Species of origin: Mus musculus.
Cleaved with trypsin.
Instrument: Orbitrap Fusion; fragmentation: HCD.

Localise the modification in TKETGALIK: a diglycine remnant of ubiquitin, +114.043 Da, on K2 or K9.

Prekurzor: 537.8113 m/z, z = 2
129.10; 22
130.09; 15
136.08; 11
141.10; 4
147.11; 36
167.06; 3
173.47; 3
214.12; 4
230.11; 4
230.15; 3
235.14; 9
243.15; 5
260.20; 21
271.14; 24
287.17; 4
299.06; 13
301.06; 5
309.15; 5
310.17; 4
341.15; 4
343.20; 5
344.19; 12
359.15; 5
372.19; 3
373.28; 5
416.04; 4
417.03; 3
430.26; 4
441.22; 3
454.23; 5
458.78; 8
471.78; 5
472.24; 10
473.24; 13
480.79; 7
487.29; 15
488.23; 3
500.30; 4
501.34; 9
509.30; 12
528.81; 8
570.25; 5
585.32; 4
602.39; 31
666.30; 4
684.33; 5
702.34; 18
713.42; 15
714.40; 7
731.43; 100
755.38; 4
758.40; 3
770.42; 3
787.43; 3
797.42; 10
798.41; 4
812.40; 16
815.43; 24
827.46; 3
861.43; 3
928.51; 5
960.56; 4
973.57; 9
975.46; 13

There is a fit between y1+ at 147.11, y6+ at 602.39 and y7+ at 731.43 and K2, and none between y1+ at 147.11, y6+ at 602.39 and y7+ at 731.43 and K9. Modification site K2, peptide TK[GG]ETGALIK.

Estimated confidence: 0.99
Peak annotations: 147.11 y1+; 260.20 y2+; 373.28 y3+; 501.34 y5+; 602.39 y6+; 731.43 y7+; 973.57 y8+; 487.29 y8++; 344.19 b2+; 473.24 b3+; 702.34 b6+; 815.43 b7+; 928.51 b8+; 129.10 y1-H2O+; 130.09 y1-NH3+; 713.42 y7-H2O+; 714.40 y7-NH3+; 684.33 b6-H2O+; 797.42 b7-H2O+; 787.43 a7+; 528.81 precursor-H2O++; 230.11 internal TGA; 343.20 internal TGAL; 359.15 internal ETGA; 372.19 internal K[GG]E